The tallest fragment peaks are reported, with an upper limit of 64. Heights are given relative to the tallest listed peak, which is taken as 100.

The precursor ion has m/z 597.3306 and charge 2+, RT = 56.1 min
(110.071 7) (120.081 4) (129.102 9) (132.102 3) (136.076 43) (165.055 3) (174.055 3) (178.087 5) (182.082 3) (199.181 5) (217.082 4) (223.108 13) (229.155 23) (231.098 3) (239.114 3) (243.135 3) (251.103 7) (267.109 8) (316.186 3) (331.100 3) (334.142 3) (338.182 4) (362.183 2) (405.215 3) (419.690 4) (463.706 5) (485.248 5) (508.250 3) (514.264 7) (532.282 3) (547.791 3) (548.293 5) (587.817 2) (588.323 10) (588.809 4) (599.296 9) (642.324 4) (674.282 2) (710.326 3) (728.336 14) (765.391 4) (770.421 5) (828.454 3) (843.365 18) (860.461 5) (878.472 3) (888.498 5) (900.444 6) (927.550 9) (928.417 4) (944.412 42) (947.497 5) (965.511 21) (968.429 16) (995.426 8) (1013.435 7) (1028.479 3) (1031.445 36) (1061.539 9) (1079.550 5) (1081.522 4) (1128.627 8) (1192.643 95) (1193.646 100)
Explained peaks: H immonium 110.071, y1 132.102, y2 229.155, a2 239.114, b2 267.109, y3 316.186, b3-18 362.183, b4 508.250, parent-18^2+ 588.323, b6 765.391, b7-18 860.461, b7 878.472, y8 927.550, b8-18 947.497, b8 965.511, parent 1193.646
Putative IDs:
1) HELQEKLSPL (confidence 0.99)
Calculated monoisotopic mass: 1192.6452 Da | Mass error: +1.2 ppm | Bonds covered: 6 of 9 | Taxon: Homo sapiens | Measured neutral mass: 1192.647 Da | Residues whose order the peaks leave open: H1-E2, L3-Q4, E5-K6

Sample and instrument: Sample species: Homo sapiens. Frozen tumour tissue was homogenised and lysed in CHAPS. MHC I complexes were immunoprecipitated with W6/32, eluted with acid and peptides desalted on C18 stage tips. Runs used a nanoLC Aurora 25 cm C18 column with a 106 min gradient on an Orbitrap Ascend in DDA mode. Sample details: material: primary tumor tissue (colon); clinical group: colorectal adenocarcinoma; extract: HLA class I peptides (W6/32 immunoprecipitation). Was there a digestion step? No, the peptides were measured without protease treatment. The mass spectrometer used for acquisition was Orbitrap Ascend.